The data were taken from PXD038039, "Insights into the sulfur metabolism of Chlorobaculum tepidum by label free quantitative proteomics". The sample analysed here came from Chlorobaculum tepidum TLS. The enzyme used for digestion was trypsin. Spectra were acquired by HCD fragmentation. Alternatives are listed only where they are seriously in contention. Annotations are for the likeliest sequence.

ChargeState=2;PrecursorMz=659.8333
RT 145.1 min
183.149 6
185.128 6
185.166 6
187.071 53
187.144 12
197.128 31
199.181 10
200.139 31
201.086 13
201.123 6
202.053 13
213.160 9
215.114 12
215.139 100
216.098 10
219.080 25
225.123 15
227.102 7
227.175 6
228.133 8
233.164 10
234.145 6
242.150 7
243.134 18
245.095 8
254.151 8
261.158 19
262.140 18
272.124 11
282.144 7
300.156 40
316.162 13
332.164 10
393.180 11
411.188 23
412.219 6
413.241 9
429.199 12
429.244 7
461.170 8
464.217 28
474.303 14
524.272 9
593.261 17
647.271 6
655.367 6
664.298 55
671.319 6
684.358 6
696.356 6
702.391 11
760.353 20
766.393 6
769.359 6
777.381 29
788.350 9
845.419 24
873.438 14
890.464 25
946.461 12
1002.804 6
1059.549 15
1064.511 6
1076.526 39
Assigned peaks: 262.140 -> y2 +DK; 393.180 -> y3 +M; 464.217 -> y4 +A; 593.261 -> y5 +E; 664.298 -> y6 +A; 777.381 -> y7 +I; 890.464 -> y8 +L; 1076.526 -> y10 +GE; 243.134 -> b2 +EI; 300.156 -> b3 +G; 429.199 -> b4 +E; 655.367 -> b6 +LI; 647.271 -> y6-NH3; 760.353 -> y7-NH3; 873.438 -> y8-NH3; 225.123 -> b2-H2O; 282.144 -> b3-H2O; 411.188 -> b4-H2O; 524.272 -> b5-H2O; 215.139 -> a2; 185.128 -> IA internal; 187.071 -> GE internal; 199.181 -> LI-CO internal; 201.086 -> AE internal; 227.175 -> LI internal; 272.124 -> AEA internal; 413.241 -> IGEL internal
Candidate: EIGELIAEAMDK, 99%
PTMs: none; Calculated monoisotopic mass: 1317.6486 Da; Explained intensity: 60%; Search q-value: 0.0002; From protein: Chaperonin GroEL (groEL, Q8KF02); Location: 157-168; Organism: Chlorobaculum tepidum; Specificity: one end was not made by the enzyme